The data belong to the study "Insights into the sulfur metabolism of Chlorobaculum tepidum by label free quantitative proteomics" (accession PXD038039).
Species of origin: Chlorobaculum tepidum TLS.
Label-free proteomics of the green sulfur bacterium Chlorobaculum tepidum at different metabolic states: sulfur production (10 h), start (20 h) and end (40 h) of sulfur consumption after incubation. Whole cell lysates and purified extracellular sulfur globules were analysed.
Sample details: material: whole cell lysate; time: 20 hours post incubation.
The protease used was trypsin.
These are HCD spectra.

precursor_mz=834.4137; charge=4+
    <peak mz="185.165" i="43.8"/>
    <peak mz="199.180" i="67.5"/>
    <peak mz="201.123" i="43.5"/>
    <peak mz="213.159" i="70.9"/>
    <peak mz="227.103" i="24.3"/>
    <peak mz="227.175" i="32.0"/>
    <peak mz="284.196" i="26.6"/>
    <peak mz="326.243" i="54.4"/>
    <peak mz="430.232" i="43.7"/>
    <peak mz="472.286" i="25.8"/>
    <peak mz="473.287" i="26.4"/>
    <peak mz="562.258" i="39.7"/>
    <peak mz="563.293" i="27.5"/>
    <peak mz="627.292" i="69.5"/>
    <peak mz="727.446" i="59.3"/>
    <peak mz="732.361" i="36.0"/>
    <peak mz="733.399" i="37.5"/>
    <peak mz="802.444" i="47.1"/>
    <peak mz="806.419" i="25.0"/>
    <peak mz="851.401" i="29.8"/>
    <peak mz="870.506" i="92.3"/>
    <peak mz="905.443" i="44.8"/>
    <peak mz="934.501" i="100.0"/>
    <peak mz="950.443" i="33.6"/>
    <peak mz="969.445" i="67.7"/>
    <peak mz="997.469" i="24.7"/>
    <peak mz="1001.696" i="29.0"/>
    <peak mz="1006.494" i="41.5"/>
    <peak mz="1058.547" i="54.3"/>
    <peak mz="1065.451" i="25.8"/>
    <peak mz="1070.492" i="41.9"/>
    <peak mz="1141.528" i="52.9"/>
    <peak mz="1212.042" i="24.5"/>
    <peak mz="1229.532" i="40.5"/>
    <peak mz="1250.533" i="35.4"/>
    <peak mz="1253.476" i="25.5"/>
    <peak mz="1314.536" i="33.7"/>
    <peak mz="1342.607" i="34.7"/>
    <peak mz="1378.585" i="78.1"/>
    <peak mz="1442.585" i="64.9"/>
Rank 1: VTM[Oxidation]VASGGLGHVYLHTTNPEIATGDGIAM[Oxidation]AYR
Probability correct: 0.60
Alternative assignments: something else [0.40]
Precursor neutral mass: 3333.626 Da
Explained peaks:
    <peak mz="185.165" i="43.8"/> = unknown
    <peak mz="199.180" i="67.5"/> = unknown
    <peak mz="201.123" i="43.5"/> = b(2)
    <peak mz="213.159" i="70.9"/> = unknown
    <peak mz="227.103" i="24.3"/> = unknown
    <peak mz="227.175" i="32.0"/> = unknown
    <peak mz="284.196" i="26.6"/> = unknown
    <peak mz="326.243" i="54.4"/> = unknown
    <peak mz="430.232" i="43.7"/> = unknown
    <peak mz="472.286" i="25.8"/> = unknown
    <peak mz="473.287" i="26.4"/> = unknown
    <peak mz="562.258" i="39.7"/> = y(11)-18^2
    <peak mz="563.293" i="27.5"/> = b(12)^2
    <peak mz="627.292" i="69.5"/> = y(5)
    <peak mz="727.446" i="59.3"/> = unknown
    <peak mz="732.361" i="36.0"/> = unknown
    <peak mz="733.399" i="37.5"/> = y(7)-64
    <peak mz="802.444" i="47.1"/> = unknown
    <peak mz="806.419" i="25.0"/> = unknown
    <peak mz="851.401" i="29.8"/> = unknown
    <peak mz="870.506" i="92.3"/> = unknown
    <peak mz="905.443" i="44.8"/> = y(9)-64
    <peak mz="934.501" i="100.0"/> = unknown
    <peak mz="950.443" i="33.6"/> = unknown
    <peak mz="969.445" i="67.7"/> = y(9)
    <peak mz="997.469" i="24.7"/> = unknown
    <peak mz="1001.696" i="29.0"/> = unknown
    <peak mz="1006.494" i="41.5"/> = y(10)-64
    <peak mz="1058.547" i="54.3"/> = unknown
    <peak mz="1065.451" i="25.8"/> = unknown
    <peak mz="1070.492" i="41.9"/> = y(10)
    <peak mz="1141.528" i="52.9"/> = y(11)
    <peak mz="1212.042" i="24.5"/> = unknown
    <peak mz="1229.532" i="40.5"/> = unknown
    <peak mz="1250.533" i="35.4"/> = unknown
    <peak mz="1253.476" i="25.5"/> = unknown
    <peak mz="1314.536" i="33.7"/> = unknown
    <peak mz="1342.607" i="34.7"/> = unknown
    <peak mz="1378.585" i="78.1"/> = unknown
    <peak mz="1442.585" i="64.9"/> = unknown